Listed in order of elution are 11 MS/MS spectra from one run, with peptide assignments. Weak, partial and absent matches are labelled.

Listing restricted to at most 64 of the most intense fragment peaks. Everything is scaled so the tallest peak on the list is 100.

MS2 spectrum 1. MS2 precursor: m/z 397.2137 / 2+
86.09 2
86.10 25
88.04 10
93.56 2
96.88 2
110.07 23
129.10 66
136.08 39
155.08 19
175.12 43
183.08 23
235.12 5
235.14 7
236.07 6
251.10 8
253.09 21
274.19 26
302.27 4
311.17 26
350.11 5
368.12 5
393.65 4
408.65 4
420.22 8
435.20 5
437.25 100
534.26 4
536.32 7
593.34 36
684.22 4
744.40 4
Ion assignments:
175.12	y1
274.19	y2
437.25	y3
536.32	y4
593.34	y5
420.22	y3-NH3
183.08	b2-H2O
136.08	Y immonium
Possible sequences:
1) EAGVYVR (good)
Chemical formula: C35H56N10O11; Share of listed intensity explained: 52%; Backbone bonds with an ion: 5 of 6

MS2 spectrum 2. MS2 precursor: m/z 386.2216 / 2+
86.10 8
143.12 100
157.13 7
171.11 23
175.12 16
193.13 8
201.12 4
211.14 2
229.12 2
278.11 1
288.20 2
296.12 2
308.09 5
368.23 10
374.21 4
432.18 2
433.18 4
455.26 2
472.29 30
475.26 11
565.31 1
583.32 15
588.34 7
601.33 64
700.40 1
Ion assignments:
175.12	y1
288.20	y2
472.29	y4
601.33	y5
700.40	y6
171.11	b2
368.23	y3-NH3
455.26	y4-NH3
583.32	y5-H2O
143.12	a2
201.12	int(VE-CO)
211.14	int(PL)
229.12	int(VE)
86.10	L/I immonium
Possible sequences:
1) AVESPLR (good)
Chemical formula: C33H58N10O11; Share of listed intensity explained: 84%; Backbone bonds with an ion: 5 of 6

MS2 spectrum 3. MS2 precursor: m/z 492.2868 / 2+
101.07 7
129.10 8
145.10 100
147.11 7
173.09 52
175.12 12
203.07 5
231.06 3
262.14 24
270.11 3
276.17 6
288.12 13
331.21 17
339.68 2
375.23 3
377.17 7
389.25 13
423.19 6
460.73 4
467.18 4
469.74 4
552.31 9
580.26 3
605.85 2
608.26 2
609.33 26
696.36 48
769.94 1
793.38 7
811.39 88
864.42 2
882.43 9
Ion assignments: -
Possible sequences: no confident match
Several fragments fit a peptide of similar m/z: TADSGYLTR (2+, m/z 492.24): b2 173.09, y1 175.12, y2 276.17, b3 288.12, y3 389.25, y4 552.31, y5 609.33, y6 696.36, y7 811.39, y8 882.43

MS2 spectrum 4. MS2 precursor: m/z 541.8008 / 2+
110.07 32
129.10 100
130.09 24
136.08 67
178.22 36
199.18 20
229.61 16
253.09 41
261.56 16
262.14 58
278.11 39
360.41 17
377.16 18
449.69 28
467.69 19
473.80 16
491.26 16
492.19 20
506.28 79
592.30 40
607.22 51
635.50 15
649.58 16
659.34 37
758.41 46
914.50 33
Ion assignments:
659.34	y5
758.41	y6
914.50	y8
506.28	y9++
Possible sequences:
1) APGVVNEQLR (good)
Chemical formula: C46H79N15O15; Share of listed intensity explained: 22%; Backbone bonds with an ion: 4 of 9

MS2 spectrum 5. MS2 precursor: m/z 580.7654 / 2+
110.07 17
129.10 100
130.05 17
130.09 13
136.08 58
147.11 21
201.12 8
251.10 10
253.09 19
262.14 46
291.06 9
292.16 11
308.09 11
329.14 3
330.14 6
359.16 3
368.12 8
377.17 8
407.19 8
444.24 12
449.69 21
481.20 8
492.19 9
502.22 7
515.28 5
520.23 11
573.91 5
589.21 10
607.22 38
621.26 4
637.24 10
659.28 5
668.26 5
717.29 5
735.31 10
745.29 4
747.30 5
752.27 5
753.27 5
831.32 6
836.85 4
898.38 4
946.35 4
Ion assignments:
444.24	y4
515.28	y5
717.29	b7
130.05	y1-NH3
898.38	b9-NH3
Possible sequences:
1) MQEAGEAPTVQ (tentative)

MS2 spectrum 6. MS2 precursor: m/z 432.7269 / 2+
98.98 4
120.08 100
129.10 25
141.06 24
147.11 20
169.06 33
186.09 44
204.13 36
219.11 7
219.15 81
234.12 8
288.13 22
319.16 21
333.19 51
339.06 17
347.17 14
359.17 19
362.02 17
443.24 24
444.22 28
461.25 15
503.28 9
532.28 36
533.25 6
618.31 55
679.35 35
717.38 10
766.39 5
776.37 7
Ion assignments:
147.11	y1
204.13	y2
618.31	y6
717.38	y7
129.10	y1-H2O
219.15	a2
120.08	F immonium
Possible sequences:
1) FVVDAEGK (good)
Chemical formula: C39H61N9O13; Share of listed intensity explained: 42%; Backbone bonds with an ion: 4 of 7

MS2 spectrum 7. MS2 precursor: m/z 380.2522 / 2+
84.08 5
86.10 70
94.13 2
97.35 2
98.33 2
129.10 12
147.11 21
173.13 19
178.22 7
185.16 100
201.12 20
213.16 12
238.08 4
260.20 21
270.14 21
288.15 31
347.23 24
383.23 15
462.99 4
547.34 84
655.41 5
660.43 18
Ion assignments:
147.11	y1
260.20	y2
347.23	y3
547.34	y5
660.43	y6
213.16	b2
129.10	y1-H2O
185.16	a2
173.13	int(IS-CO)
201.12	int(IS)
270.14	int(SLS-H2O)
288.15	int(SLS)
84.08	K-NH3 immonium
86.10	L/I immonium
Possible sequences:
1) VISLSIK (good)
Chemical formula: C35H66N8O10; Share of listed intensity explained: 92%; Backbone bonds with an ion: 5 of 6

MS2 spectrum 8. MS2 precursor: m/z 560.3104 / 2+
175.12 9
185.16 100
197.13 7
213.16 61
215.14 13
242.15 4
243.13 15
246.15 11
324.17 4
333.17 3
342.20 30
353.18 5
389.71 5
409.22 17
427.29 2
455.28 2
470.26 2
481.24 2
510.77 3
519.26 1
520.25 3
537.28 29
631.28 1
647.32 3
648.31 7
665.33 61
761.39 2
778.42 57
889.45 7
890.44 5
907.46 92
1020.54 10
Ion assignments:
175.12	y1
246.15	y2
907.46	y8
1020.54	y9
510.77	y9++
213.16	b2
889.45	y8-H2O
890.44	y8-NH3
185.16	a2
242.15	int(LQ)
Possible sequences:
1) VLQAGEYLAR (fair)

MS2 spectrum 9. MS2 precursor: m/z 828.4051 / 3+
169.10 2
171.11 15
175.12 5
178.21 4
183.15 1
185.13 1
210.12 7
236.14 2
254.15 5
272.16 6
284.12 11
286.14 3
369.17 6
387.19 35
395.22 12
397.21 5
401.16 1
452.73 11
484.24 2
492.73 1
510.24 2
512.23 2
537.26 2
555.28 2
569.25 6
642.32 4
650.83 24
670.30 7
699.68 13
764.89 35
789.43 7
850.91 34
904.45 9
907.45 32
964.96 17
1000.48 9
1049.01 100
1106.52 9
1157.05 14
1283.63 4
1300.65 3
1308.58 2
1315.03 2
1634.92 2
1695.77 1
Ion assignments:
175.12	y1
1000.48	y17++
1049.01	y18++
1106.52	y19++
1157.05	y20++
171.11	b2
272.16	b3
387.19	b4
484.24	b5
254.15	b3-H2O
369.17	b4-H2O
185.13	int(LA)
Possible sequences:
1) GITDPEINVEASPLHLAEM(+15.99)M(+15.99)QR (speculative)
2) GITPDEINVEASPLHLAEM(+15.99)M(+15.99)QR (speculative)
The peaks leave doubt about the order of one residue pair.

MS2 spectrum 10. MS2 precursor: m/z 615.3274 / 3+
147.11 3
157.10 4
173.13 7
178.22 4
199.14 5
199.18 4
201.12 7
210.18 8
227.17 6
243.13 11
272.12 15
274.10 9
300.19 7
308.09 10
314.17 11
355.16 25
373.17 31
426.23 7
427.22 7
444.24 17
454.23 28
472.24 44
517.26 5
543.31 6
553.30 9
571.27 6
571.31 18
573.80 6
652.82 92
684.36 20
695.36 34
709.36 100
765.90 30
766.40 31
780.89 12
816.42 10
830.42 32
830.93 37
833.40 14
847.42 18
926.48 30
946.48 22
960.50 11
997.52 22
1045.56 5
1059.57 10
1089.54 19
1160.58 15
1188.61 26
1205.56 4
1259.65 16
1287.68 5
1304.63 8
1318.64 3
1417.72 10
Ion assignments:
147.11	y1
1304.63	y11
652.82	y11++
766.40	y13++
830.42	y14++
571.27	y5-H2O
830.93	y14++ M+1
Possible sequences:
1) LAQARLRLDSMSPEEK (speculative)

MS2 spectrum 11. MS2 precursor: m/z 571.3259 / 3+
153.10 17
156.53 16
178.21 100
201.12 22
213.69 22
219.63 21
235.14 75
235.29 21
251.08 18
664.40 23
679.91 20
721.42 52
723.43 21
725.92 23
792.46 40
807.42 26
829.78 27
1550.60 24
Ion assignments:
664.40	y6
721.42	y7
792.46	y8
807.42	b7
235.14	a2
Possible sequences:
1) YVSLKDTIAGFSGILK (good)
Chemical formula: C80H130N18O23; Share of listed intensity explained: 38%; Backbone bonds with an ion: 4 of 15

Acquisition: The peptides come from proteins digested with trypsin. Spectra were recorded on Orbitrap Fusion Lumos using HCD fragmentation.